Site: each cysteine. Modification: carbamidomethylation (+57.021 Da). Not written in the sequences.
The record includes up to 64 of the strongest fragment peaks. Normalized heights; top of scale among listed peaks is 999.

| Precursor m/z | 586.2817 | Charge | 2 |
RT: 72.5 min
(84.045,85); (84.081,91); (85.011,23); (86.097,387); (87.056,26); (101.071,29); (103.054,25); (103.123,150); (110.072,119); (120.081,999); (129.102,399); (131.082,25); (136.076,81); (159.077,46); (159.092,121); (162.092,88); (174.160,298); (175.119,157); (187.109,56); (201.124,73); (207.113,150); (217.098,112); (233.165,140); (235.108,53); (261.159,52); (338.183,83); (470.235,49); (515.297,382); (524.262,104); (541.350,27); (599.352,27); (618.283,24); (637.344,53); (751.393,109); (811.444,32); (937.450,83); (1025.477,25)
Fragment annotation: 175.119 = y1 +R | 338.183 = y2 +Y | 524.262 = y3 +W | 637.344 = y4 +L | 751.393 = y5 +N | 937.450 = y7 +AD | 235.108 = b2 +FS | 217.098 = b2-H2O | 207.113 = a2 | 131.082 = int SA-CO | 159.077 = int SA | 86.097 = immonium L/I | 87.056 = immonium N | 120.081 = immonium F | 136.076 = immonium Y | 159.092 = immonium W
Putative peptide: FSADNLWYR
How sure: firm
Modified residues: none; Calculated monoisotopic mass: 1170.5458 Da; Precursor mass error: +2.6 ppm; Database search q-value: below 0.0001; From protein: Nuclease and tudor domain-containing protein (BN1205_035920, B9PNS2); Neutral mass: 1170.549 Da

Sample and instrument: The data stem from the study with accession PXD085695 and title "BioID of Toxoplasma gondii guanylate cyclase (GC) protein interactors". The sample was sourced from Toxoplasma gondii RH. Sample conditions: strain: RH; material: tachyzoites (purified from human foreskin fibroblasts); treatment: biotin 160 µM; time: 18 h; medium: D10 medium on human foreskin fibroblasts; extract: streptavidin pull-down of biotinylated proteins, on-bead trypsin digest. Proteolysis: trypsin. Recorded on Q Exactive.